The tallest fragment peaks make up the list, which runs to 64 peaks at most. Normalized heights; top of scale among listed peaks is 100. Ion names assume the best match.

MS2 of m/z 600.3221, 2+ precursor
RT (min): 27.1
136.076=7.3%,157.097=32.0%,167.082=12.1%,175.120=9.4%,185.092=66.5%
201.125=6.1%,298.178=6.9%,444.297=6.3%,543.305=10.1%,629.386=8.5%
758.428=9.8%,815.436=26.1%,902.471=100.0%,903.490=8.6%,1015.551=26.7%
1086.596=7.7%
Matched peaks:
157.097,a2
167.082,b2-18
175.120,y1
185.092,b2
201.125,int. IS
298.178,b3
444.297,y4
758.428,y7
815.436,y8
902.471,y9
1015.551,y10
1086.596,y11
Match: [Acetyl]-AAISGENAGLVR
Confidence: near certain, 99%
Modified residues: acetylation on the N-terminus
Molecular formula: C50H86N16O18
Theoretical neutral mass: 1198.6306 Da
Error: -0.8 ppm
Bond coverage: 7 of 11
Residues the ladder does not order: E6-A8, G9-V11

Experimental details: The sample was obtained from Homo sapiens. The protease here was trypsin. Fragmentation technique: HCD.